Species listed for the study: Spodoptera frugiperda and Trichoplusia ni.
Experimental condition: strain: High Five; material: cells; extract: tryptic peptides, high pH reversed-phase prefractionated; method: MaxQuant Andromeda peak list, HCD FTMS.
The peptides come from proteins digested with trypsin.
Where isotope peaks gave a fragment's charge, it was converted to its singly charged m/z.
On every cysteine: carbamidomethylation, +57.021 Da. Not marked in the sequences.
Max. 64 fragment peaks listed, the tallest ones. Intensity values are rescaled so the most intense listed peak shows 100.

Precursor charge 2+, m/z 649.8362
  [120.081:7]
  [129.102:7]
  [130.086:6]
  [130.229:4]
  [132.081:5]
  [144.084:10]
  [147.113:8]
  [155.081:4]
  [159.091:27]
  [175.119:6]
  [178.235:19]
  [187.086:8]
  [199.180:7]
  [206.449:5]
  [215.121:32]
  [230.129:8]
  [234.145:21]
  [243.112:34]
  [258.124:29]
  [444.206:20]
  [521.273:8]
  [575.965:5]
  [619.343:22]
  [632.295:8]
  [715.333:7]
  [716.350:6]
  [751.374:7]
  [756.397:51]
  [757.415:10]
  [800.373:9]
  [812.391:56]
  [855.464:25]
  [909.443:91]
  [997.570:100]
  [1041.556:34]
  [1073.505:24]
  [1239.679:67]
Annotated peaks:
129.102 → y1-H2O
130.086 → y1-NH3
147.113 → y1
159.091 → immonium W
230.129 → a2
234.145 → y2
258.124 → b2
444.206 → b3
521.273 → y9++
619.343 → y6
751.374 → b6
756.397 → y7
855.464 → y8
1041.556 → y9
Peptide call: AWWVHASQVSK, near certain
Molecular formula: C61H87N17O15; Monoisotopic mass: 1297.6568 Da; Share of listed intensity explained: 34%; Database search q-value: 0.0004; Taxon: Trichoplusia ni